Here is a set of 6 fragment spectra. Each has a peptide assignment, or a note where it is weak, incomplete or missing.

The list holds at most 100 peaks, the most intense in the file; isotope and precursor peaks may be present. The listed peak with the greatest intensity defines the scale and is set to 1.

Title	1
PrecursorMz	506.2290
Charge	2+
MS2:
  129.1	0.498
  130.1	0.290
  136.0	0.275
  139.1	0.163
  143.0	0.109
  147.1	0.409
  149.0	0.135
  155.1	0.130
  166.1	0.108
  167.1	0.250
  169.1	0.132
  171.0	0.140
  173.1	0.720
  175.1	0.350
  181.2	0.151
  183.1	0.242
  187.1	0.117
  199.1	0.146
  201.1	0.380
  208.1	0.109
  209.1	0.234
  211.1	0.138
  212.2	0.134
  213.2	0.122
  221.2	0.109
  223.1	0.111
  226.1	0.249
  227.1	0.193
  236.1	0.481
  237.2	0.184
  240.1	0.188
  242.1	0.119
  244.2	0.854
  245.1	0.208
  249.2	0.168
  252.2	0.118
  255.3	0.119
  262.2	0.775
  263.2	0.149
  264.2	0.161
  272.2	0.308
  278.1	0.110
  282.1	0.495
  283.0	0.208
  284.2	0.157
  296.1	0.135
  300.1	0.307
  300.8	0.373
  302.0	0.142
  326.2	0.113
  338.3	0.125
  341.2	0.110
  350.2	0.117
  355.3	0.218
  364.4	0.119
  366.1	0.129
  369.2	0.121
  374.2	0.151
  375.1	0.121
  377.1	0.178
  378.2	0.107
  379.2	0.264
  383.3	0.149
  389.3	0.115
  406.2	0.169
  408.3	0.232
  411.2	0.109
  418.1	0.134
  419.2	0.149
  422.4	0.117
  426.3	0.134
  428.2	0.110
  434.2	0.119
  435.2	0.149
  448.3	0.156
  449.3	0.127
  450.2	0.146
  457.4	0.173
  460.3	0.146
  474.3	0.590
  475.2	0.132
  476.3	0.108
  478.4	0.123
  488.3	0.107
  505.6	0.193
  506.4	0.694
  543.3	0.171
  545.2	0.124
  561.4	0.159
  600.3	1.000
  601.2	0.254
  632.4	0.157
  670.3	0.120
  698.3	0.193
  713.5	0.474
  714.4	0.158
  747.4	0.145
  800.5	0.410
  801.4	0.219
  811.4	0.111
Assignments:
* 173.1 = a2+
* 175.1 = y1+
* 183.1 = b2-H2O+
* 201.1 = b2+
* 262.2 = y2+
* 272.2 = y5-H3PO4++
* 300.8 = y6-H3PO4++
* 377.1 = y3+
* 474.3 = y4+
* 475.2 = y4+ 13C
* 543.3 = y5-H3PO4+
* 600.3 = y6-H3PO4+
* 601.2 = y6-H3PO4+ 13C
* 698.3 = y6+
* 713.5 = y7-H3PO4+
* 714.4 = y7-H3PO4+ 13C
* 800.5 = y8-H3PO4+
* 801.4 = y8-H3PO4+ 13C
* 811.4 = y7+
Ranking:
- LSLGS(ph)PDSR (high, 99%)
Modified residues: phosphorylation on S5
Explained intensity: 32%
Taxon: Mus musculus

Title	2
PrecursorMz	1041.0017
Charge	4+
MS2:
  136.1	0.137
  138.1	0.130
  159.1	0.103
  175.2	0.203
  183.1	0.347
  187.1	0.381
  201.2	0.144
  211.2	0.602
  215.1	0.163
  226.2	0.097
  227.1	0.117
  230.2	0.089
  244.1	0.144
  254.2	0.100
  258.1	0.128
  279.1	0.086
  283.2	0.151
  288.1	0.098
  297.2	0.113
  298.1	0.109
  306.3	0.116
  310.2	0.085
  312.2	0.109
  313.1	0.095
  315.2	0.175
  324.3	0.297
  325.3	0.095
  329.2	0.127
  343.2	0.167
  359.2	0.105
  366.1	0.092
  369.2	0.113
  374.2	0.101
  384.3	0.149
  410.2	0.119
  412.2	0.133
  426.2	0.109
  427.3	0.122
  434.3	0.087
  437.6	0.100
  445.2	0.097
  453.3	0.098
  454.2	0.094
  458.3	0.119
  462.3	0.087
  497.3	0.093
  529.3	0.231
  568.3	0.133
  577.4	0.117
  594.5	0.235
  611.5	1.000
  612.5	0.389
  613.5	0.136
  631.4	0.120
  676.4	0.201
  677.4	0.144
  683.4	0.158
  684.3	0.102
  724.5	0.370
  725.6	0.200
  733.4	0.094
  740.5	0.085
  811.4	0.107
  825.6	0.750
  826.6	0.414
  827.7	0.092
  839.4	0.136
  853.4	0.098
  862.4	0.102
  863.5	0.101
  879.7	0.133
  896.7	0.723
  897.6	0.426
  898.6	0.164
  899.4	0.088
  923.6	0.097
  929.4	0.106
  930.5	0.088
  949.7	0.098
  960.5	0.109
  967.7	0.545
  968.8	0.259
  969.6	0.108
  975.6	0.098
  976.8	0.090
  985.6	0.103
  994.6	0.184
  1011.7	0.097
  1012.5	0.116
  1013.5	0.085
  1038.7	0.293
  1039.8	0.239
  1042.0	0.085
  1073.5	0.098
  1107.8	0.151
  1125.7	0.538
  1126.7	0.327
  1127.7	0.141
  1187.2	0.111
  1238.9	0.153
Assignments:
* 136.1 = imm Y
* 175.2 = y1+
* 187.1 = a2+
* 215.1 = b2+
* 244.1 = a3+
* 254.2 = b3-H2O+
* 329.2 = b4+
* 458.3 = b5+
* 529.3 = b6+
* 594.5 = y5-NH3+
* 611.5 = y5+
* 612.5 = y5+ 13C
* 676.4 = b7+
* 724.5 = y6+
* 725.6 = y6+ 13C
* 811.4 = a8+
* 825.6 = y7+
* 826.6 = y7+ 13C
* 839.4 = b8+
* 879.7 = y8-NH3+
* 896.7 = y8+
* 897.6 = y8+ 13C
* 949.7 = y9-H2O+
* 967.7 = y9+
* 968.8 = y9+ 13C
* 1038.7 = y10+
* 1039.8 = y10+ 13C
* 1107.8 = y11-H2O+
* 1125.7 = y11+
* 1126.7 = y11+ 13C
* 1238.9 = y12+
Ranking:
- DVGGEAFYPLLEDDQSNLPHS(ph)NSNNELSAAATLPLIIR (low, 40%)
- DVGGEAFYPLLEDDQSNLPHSNS(ph)NNELSAAATLPLIIR (very low, 30%)
- DVGGEAFYPLLEDDQS(ph)NLPHSNSNNELSAAATLPLIIR (very low, 25%)
Positional isomers that this scan does not fully resolve.
Taxon: Mus musculus

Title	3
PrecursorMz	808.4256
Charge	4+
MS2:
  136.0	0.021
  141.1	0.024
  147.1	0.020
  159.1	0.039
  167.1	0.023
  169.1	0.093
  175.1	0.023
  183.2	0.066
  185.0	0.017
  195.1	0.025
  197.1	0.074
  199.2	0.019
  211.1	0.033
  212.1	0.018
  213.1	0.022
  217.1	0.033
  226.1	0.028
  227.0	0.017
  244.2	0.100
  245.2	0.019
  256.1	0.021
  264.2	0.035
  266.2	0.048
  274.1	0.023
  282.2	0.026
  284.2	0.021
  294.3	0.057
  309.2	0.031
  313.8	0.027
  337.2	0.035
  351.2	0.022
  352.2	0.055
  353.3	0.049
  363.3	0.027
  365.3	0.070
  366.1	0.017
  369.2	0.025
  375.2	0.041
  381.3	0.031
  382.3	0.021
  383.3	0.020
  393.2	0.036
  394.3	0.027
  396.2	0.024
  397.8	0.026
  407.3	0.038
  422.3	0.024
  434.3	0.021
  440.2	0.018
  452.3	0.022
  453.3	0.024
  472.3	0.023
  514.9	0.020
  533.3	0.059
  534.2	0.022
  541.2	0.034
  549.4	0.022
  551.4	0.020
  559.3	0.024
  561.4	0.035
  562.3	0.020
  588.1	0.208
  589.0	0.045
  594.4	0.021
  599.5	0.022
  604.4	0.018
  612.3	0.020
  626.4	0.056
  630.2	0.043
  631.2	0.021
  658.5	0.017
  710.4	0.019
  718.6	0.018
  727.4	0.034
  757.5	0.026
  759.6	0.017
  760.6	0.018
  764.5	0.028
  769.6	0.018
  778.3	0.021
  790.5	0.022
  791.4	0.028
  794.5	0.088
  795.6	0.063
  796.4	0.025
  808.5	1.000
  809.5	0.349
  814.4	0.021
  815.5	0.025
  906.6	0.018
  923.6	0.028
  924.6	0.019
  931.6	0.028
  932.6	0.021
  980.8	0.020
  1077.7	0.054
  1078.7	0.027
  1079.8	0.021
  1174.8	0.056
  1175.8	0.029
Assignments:
* 141.1 = b2-H2O+
* 147.1 = y1+
* 159.1 = b2+
* 226.1 = y2-H2O+
* 244.2 = y2+
* 256.1 = b3-H2O+
* 274.1 = b3+
* 375.2 = b4+
* 472.3 = b5+
* 541.2 = b6-H2O+
* 559.3 = b6+
* 588.1 = y12++
* 612.3 = b7-H2O+
* 626.4 = y6+
* 630.2 = b7+
* 631.2 = b7+ 13C
* 727.4 = b8+
* 794.5 = y8+
* 814.4 = b9+
* 923.6 = b20-H3PO4++
* 1077.7 = y11+
* 1078.7 = y11+ 13C
* 1174.8 = y12+
* 1175.8 = y12+ 13C
Ranking:
- SADTPSAPSPPPT(ph)PAPVPVPLPPSVPAPVSVPK (medium, 65%)
- SADTPSAPS(ph)PPPTPAPVPVPLPPSVPAPVSVPK (very low, 35%)
Positional isomers that this scan does not fully resolve.
Taxon: Mus musculus

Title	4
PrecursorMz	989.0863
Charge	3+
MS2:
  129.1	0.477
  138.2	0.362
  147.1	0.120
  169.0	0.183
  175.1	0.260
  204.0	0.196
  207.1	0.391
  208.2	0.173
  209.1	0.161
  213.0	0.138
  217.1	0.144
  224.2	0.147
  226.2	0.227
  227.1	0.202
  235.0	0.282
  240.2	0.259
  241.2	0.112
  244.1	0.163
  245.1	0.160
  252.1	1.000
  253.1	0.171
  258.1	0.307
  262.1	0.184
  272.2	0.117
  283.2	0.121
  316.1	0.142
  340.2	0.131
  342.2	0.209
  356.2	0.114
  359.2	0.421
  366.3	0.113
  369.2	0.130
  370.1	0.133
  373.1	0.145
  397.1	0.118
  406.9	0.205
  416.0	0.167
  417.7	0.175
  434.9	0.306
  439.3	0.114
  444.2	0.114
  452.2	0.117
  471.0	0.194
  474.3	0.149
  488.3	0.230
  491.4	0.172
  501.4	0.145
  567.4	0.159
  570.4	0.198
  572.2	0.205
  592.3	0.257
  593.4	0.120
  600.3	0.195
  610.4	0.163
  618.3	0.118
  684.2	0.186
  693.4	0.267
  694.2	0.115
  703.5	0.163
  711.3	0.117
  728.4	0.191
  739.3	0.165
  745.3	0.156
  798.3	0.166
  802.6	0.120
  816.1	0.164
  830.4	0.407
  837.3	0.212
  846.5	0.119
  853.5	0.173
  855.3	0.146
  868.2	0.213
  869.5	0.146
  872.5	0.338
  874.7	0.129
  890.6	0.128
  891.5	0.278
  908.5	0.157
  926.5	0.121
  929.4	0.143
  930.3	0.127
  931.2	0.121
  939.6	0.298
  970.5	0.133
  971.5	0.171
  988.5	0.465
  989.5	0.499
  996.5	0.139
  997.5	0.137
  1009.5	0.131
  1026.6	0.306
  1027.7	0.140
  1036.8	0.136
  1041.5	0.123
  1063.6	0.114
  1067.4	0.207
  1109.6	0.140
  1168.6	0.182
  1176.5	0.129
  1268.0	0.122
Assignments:
* 129.1 = y1-H2O+
* 147.1 = y1+
* 175.1 = b3++
* 235.0 = b2-NH3+
* 252.1 = b2+
* 258.1 = y2-H2O+
* 370.1 = b6++
* 434.9 = b7++
* 491.4 = y4+
* 592.3 = y5+
* 593.4 = y5+ 13C
* 610.4 = b5+
* 693.4 = y6+
* 711.3 = a6+
* 728.4 = b13++
* 739.3 = b6+
* 830.4 = y7+
* 929.4 = y8+
* 1009.5 = y9-NH3+
* 1026.6 = y9+
* 1027.7 = y9+ 13C
* 1067.4 = b9+
* 1109.6 = y10-H3PO4+
Ranking:
- HNPFNEEQAETASSDTT(ph)PVHTTSQEK (low, 55%)
- HNPFNEEQAETASS(ph)DTTPVHTTSQEK (very low, 15%)
- HNPFNEEQAETAS(ph)SDTTPVHTTSQEK (very low, 10%)
- HNPFNEEQAETASSDT(ph)TPVHTTSQEK (very low, 10%)
Positional isomers that this scan does not fully resolve.
Taxon: Mus musculus

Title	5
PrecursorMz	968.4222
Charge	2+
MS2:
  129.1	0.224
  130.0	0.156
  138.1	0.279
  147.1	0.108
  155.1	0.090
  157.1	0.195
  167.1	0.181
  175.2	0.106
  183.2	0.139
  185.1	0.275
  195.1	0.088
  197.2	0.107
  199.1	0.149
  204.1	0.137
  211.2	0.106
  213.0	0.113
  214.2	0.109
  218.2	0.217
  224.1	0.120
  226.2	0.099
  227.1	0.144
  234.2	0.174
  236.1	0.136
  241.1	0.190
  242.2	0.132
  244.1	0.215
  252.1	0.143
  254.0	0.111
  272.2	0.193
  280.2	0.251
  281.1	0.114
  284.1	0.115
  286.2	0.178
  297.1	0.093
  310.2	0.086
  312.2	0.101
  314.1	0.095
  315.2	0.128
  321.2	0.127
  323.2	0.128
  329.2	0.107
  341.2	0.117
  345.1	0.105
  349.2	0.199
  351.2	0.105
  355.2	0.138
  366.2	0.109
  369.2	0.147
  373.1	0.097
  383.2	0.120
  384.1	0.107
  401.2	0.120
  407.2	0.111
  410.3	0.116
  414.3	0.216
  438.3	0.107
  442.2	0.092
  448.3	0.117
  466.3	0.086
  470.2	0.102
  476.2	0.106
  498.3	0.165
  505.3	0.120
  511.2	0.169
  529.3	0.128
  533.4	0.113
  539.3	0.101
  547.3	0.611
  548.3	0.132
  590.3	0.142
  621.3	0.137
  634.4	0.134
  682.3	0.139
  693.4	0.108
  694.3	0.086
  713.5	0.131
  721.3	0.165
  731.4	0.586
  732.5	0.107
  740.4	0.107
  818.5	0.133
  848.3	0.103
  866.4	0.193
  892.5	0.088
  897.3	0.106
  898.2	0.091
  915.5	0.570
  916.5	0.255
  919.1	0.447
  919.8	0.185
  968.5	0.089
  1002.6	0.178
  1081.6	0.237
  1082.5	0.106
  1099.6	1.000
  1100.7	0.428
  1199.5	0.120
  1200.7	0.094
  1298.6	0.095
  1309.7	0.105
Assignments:
* 147.1 = y1+
* 234.2 = y2+
* 286.2 = b3+
* 349.2 = y3+
* 355.2 = b4-H2O+
* 373.1 = b4+
* 442.2 = b5-H2O+
* 529.3 = b6-H3PO4+ or y5-H2O+
* 547.3 = y5+
* 548.3 = y5+ 13C
* 634.4 = y6+
* 731.4 = y7+
* 732.5 = y7+ 13C
* 818.5 = y8+
* 915.5 = y9+
* 916.5 = y9+ 13C
* 919.1 = precursor-H3PO4++
* 1002.6 = y10+
* 1081.6 = y11-H2O+
* 1099.6 = y11+
* 1100.7 = y11+ 13C
* 1309.7 = y13+
Ranking:
- MGPSSS(ph)PIPSPSPSPTDSK (medium, 70%)
- MGPSS(ph)SPIPSPSPSPTDSK (very low, 25%)
Positional isomers that this scan does not fully resolve.
Taxon: Mus musculus

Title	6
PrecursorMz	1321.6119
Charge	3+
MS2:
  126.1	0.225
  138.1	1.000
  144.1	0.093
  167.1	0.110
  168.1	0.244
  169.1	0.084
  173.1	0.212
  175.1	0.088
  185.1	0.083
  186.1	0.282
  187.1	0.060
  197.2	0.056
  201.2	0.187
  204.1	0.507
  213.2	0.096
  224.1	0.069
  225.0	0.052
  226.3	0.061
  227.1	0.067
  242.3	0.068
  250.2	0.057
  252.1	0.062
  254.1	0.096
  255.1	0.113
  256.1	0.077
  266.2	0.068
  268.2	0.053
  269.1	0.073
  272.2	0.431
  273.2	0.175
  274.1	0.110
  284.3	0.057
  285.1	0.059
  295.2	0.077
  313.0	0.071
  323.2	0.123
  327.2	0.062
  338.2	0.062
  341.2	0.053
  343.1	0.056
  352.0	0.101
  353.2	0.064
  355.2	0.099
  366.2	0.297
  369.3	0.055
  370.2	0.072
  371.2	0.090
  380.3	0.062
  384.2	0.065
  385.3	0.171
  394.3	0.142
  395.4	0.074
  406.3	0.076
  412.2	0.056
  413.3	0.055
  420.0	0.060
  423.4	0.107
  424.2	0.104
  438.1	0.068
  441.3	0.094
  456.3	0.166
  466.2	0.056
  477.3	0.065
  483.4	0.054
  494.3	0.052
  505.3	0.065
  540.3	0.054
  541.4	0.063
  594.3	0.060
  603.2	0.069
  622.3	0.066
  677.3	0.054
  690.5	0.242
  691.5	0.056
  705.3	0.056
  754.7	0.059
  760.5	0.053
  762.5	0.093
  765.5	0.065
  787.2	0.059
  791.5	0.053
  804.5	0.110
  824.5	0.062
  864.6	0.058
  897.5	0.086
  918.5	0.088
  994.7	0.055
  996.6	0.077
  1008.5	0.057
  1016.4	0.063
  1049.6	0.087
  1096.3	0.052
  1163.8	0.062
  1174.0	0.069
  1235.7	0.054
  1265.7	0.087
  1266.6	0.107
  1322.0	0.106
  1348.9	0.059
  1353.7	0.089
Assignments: no assignments
Ranking: no confident match

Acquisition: The sample was sourced from Mus musculus. Acquisition instrument: Orbitrap Fusion Lumos. Fragment tolerance: 0.5 m/z.